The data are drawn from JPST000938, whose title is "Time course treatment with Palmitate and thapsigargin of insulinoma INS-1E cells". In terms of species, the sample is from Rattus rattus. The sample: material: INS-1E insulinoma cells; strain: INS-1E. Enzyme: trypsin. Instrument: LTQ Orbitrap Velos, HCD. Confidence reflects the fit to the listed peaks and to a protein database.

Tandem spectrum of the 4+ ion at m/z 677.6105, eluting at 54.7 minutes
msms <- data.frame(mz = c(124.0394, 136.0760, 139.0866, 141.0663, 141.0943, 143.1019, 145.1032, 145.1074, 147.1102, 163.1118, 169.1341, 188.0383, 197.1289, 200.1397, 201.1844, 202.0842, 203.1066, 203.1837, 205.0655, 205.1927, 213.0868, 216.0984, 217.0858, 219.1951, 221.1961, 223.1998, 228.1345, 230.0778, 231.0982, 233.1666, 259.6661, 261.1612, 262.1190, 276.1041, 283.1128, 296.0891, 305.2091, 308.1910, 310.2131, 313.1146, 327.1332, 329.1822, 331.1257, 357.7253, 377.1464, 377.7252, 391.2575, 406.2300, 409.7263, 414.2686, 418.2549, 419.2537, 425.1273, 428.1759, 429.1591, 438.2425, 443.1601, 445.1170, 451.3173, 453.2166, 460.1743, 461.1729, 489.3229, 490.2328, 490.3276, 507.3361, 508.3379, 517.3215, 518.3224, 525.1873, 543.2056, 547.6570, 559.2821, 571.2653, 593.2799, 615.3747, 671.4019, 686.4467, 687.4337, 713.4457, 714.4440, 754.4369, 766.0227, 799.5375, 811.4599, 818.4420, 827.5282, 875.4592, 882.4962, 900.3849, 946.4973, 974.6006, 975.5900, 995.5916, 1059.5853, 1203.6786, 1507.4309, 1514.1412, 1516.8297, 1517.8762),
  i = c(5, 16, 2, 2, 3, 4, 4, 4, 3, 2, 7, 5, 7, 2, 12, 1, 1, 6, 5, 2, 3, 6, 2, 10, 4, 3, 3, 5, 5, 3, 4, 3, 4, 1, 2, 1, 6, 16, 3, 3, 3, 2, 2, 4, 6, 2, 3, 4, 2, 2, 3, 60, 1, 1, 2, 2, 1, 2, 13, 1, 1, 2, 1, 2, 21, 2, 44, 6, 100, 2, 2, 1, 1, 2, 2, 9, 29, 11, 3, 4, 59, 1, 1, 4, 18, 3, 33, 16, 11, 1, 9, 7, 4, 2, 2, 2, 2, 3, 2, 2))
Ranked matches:
1. [+304.2054]-NVPVLFNDTETNLAGM[+15.9949]YGK[+304.2054]	99%
Mods: an iTRAQ 8-plex tag on the N-terminus, oxidation on M16 and an iTRAQ 8-plex tag on K19
Intensity explained: 78%
Backbone bonds with an ion: 14 of 18
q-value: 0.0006
Neutral mass: 2706.413 Da
Peak identities: y1+ (451.3173); y2+ (508.3379); y3+ (671.4019); y4+ (818.4420); y4++ (409.7263); y5+ (875.4592); y6+ (946.4973); y7+ (1059.5853); b1+ (419.2537); b2+ (518.3224); b3+ (615.3747); b4+ (714.4440); b5+ (827.5282); b6+ (974.6006); b8+ (1203.6786); y4-CH4SO+ (754.4369); y4-CH4SO++ (377.7252); y5-CH4SO+ (811.4599); y6-CH4SO+ (882.4962); y7-CH4SO+ (995.5916); a1+ (391.2575); a2+ (490.3276); a4+ (686.4467); a5+ (799.5375); internal VP-CO (169.1341); internal VP (197.1289); internal NL-CO (200.1397); internal ND-CO (202.0842); internal TE-CO (203.1066); internal GM[+15.9949] (205.0655); internal TE-H2O (213.0868); internal TN (216.0984); internal DT (217.0858); internal NL (228.1345); internal ND (230.0778); internal TE (231.0982); internal LF-CO (233.1666); internal LF (261.1612); internal FN (262.1190); internal AGM[+15.9949] (276.1041); internal PVL (310.2131); internal NDT-H2O (313.1146); internal TNL (329.1822); internal NDT (331.1257); internal FND (377.1464); internal NDTE (460.1743); internal LFND (490.2328); immonium Y (136.0760); whole tag (305.2091); b6+ isotope (975.5900)